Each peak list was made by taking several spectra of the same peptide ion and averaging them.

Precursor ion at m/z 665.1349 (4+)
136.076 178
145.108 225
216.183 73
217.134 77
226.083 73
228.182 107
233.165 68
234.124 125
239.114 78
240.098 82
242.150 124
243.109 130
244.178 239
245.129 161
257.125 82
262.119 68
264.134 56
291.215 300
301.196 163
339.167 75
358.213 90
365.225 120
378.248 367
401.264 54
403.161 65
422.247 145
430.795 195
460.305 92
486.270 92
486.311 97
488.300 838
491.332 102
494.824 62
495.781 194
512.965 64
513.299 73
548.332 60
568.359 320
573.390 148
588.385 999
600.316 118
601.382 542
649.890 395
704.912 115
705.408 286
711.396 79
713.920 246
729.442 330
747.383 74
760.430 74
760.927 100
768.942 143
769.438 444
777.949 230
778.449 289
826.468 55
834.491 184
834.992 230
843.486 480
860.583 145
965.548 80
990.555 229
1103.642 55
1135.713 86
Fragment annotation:
- y1 +K(+144.10), 291.215
- y2 +S, 378.248
- y3 +L, 491.332
- y4 +P, 588.385
- y5 +K(+144.10), 860.583
- y5++, 430.795
- y6++ +Q, 494.824
- y7 +F, 1135.713
- y7++, 568.359
- y8++ +Y, 649.890
- y9++ +Q, 713.920
- y10++ +Q, 777.949
- y11++ +L, 834.491
- b1 +(+144.10)-V, 244.178
- b3 +PF, 488.300
- b4 +I, 601.382
- b5 +Q, 729.442
- b6 +N, 843.486
- b7 +F, 990.555
- b8 +L, 1103.642
- y6-NH3++, 486.311
- y9-H2O++, 704.912
- y9-NH3++, 705.408
- y10-H2O++, 768.942
- y10-NH3++, 769.438
- a1, 216.183
- a3, 460.305
- a4, 573.390
- internal PF-CO, 217.134
- internal NF-CO, 234.124
- internal IQ, 242.150
- internal QN, 243.109
- internal PF, 245.129
- internal QQ, 257.125
- internal NF, 262.119
- internal PFI, 358.213
- internal QK(+144.10), 401.264
- internal PFIQ, 486.270
- internal FQK(+144.10), 548.332
- internal PFIQN, 600.316
- internal YFQK(+144.10), 711.396
- internal PFIQNF, 747.383
- imm. Y, 136.076
- cleaved tag, 145.108
- y10++ isotope, 778.449
- y11++ isotope, 834.992
Top candidate: (+144.10)-VPFIQNFLQQYFQK(+144.10)PLSK(+144.10) 0.99
Matched intensity: 86%
Cleavages seen: 16 of 17

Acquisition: The sample was obtained from Plasmodium falciparum. The method of fragmentation was HCD.